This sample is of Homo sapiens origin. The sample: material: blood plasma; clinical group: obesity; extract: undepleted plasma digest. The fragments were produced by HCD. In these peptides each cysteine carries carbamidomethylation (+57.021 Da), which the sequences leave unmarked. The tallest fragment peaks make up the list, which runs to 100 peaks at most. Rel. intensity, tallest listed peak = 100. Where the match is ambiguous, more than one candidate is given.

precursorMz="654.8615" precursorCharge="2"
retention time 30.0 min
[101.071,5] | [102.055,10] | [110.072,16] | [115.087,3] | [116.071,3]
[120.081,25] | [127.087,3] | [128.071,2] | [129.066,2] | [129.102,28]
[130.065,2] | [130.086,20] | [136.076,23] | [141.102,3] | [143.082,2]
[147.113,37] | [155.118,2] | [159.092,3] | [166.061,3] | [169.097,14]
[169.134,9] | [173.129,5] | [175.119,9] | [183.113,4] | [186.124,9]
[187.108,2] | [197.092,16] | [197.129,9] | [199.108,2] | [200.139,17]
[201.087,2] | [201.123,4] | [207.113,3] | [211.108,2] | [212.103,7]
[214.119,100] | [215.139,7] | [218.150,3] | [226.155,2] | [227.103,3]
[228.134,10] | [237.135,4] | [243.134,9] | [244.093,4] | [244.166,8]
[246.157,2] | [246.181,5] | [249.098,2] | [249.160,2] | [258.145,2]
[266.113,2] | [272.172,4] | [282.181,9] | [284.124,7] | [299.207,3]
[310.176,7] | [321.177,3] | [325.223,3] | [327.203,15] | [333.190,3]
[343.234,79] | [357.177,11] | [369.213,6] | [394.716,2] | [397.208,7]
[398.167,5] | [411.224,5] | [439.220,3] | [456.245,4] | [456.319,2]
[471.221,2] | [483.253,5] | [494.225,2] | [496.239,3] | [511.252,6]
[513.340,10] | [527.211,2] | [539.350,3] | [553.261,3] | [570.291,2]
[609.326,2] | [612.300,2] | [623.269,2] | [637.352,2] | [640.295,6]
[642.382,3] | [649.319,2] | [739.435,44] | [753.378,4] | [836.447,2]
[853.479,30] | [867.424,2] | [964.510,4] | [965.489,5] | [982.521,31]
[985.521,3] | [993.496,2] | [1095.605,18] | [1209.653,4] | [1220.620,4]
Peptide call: VNIENPEGIPVK
Estimated probability: 99%
PTMs: none; Precursor mass error: -0.1 ppm; Intensity explained: 71%; Bond coverage: 11 of 11; Source protein: Complement C3 (C3, P01024); Position in protein: 165-176; Observed mass: 1307.708 Da
Ions assigned: 102.06 immonium E, 129.10 y1-H2O, 130.09 y1-NH3, 147.11 y1, 169.13 PV-CO internal, 186.12 a2, 197.09 b2-NH3, 197.13 PV internal, 199.11 PE-CO internal, 200.14 NI-CO internal, 212.10 NP internal, 214.12 b2, 215.14 IE-CO internal, 227.10 PE internal, 228.13 NI internal, 243.13 IE internal, 244.09 EN internal, 246.18 y2, 266.11 PEG-H2O internal, 284.12 PEG internal, 299.21 a3, 310.18 b3-NH3, 325.22 y3-H2O, 327.20 b3, 343.23 y3, 357.18 NIE internal, 397.21 PEGI internal, 398.17 NPEG internal, 439.22 b4-NH3, 456.25 b4, 456.32 y4, 471.22 NIEN internal, 483.25 y9-NH3²⁺, 513.34 y5, 553.26 b5-NH3, 570.29 b5, 642.38 y6, 739.44 y7, 836.45 y8-NH3, 853.48 y8, 964.51 y9-H2O, 965.49 y9-NH3, 982.52 y9, 1095.61 y10, 1209.65 y11